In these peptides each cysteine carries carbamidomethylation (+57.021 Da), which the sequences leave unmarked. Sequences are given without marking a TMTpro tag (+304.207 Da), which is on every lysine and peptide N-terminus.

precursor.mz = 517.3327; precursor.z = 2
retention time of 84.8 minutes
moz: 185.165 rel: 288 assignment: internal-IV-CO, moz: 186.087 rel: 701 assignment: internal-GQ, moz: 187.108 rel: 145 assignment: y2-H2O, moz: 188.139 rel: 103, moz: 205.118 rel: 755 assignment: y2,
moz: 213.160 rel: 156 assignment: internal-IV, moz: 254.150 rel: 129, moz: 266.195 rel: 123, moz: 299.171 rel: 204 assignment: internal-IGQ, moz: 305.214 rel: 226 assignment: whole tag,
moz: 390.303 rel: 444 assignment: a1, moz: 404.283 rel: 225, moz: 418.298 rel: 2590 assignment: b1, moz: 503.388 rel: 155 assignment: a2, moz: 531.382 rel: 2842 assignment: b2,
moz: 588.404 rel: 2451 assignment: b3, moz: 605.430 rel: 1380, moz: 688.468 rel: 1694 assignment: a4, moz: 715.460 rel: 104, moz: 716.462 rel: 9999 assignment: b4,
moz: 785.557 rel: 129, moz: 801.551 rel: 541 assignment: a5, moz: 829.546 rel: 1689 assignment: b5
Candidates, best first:
* LIGQIVS: 95%
Modifications: only the fixed ones
Precursor mass error: +0.4 ppm
Intensity explained: 92%
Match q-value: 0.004
Observed mass: 1032.651 Da
Specificity: one end was not made by the enzyme
Order not shown by the fragments: V6-S7

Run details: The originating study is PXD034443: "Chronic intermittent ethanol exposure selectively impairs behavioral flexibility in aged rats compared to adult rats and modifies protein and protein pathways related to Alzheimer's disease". Sample species: Rattus norvegicus. Sample details: material: hippocampus; time: aged (70 weeks old at start); tmt mix: ethanol gavage and water gavage rats; fraction: 12. Peptides were produced with trypsin as the protease. Measured on Q Exactive HF.